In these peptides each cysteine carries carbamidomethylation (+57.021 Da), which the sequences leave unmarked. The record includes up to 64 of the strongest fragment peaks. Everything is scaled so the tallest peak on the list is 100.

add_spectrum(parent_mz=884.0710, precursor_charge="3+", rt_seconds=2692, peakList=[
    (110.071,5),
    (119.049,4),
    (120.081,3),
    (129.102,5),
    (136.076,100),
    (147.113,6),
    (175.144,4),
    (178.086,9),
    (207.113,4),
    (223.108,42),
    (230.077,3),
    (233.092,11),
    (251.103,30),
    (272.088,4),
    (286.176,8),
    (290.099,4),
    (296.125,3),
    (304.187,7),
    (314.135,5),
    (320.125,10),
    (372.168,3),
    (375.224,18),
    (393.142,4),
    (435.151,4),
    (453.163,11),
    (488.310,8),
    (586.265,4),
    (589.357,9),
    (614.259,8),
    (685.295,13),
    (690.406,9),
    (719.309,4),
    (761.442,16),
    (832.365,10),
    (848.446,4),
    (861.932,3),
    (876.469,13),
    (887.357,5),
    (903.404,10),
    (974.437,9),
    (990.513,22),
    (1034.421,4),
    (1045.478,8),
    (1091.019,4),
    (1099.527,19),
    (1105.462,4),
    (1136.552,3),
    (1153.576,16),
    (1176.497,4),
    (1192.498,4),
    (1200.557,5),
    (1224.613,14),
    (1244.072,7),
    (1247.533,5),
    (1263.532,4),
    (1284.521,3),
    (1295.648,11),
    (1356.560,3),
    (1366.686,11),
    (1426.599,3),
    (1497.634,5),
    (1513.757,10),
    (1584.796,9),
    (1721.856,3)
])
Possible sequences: not identified
Observed mass: 2649.191 Da

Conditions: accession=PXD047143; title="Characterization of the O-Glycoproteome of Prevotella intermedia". Sample from Prevotella intermedia ATCC 25611 = DSM 20706. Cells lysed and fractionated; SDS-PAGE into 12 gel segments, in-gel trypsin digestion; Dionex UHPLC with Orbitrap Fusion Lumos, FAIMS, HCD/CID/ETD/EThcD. Sample conditions: strain: ATCC 25611. Protease used: trypsin. Spectra from Orbitrap Fusion Lumos.